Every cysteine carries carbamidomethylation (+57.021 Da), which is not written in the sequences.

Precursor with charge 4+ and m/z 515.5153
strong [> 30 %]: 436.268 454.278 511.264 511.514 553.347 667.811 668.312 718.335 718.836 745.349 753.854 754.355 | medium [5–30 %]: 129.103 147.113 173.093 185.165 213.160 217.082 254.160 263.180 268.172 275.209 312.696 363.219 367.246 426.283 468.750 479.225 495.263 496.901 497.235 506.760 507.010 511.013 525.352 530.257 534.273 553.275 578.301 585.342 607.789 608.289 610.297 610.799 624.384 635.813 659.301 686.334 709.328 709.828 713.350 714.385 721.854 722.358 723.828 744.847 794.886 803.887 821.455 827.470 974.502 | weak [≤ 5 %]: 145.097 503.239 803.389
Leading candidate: RPLSVATDNMM(+15.99)LEFYKK
P(correct): 90%
Competing matches: RPLSVATDNM(+15.99)MLEFYKK [10%]
Localization is not certain.
Modified residues: oxidation on M11
Precursor error: +2.1 ppm
Explained intensity: 91%
Bond coverage: 14 of 16
Protein match: Rho GTPase-activating protein 44 (ARHGAP44, Q17R89)
Residues: 490-506
Taxon: Homo sapiens
Measured neutral mass: 2058.032 Da
Residues whose order the peaks leave open: R1-P2, F14-Y15
Ion assignments under the best match:
  129.10 y1-H2O
  145.10 internal AT-CO
  147.11 y1
  173.09 internal AT
  217.08 internal TD
  254.16 b2
  268.17 b5-H2O(2+)
  275.21 y2
  312.70 b6(2+)
  363.22 b7(2+)
  367.25 b3
  426.28 a4
  436.27 b4-H2O
  454.28 b4
  468.75 b9-H2O(2+)
  479.23 y11(3+)
  511.01 parent-H2O(4+)
  511.26 parent-NH3(4+)
  511.51 parent-NH3(4+) isotope
  525.35 a5
  534.27 b10-H2O(2+)
  553.28 y8(2+)
  553.35 b5
  578.30 y9-CH4SO(2+)
  585.34 y4
  607.79 b11-H2O(2+)
  608.29 b11-H2O(2+) isotope
  610.30 y9(2+)
  610.80 y9(2+) isotope
  624.38 b6
  635.81 y10-CH4SO(2+)
  659.30 y10-NH3(2+)
  667.81 y10(2+)
  668.31 y10(2+) isotope
  686.33 y11-CH4SO(2+)
  709.33 y11-H2O(2+)
  709.83 y11-NH3(2+)
  714.39 y5
  718.34 y11(2+)
  718.84 y11(2+) isotope
  721.85 y12-CH4SO(2+)
  722.36 y12-CH4SO(2+) isotope
  744.85 y12-H2O(2+)
  745.35 y12-H2O(2+) isotope
  753.85 y12(2+)
  754.36 y12(2+) isotope
  803.39 y13(2+)
  803.89 y13(2+) isotope
  827.47 y6
  974.50 y7

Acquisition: This sample is of Homo sapiens origin. Protease for the digest: trypsin. The peptide ions were fragmented by HCD.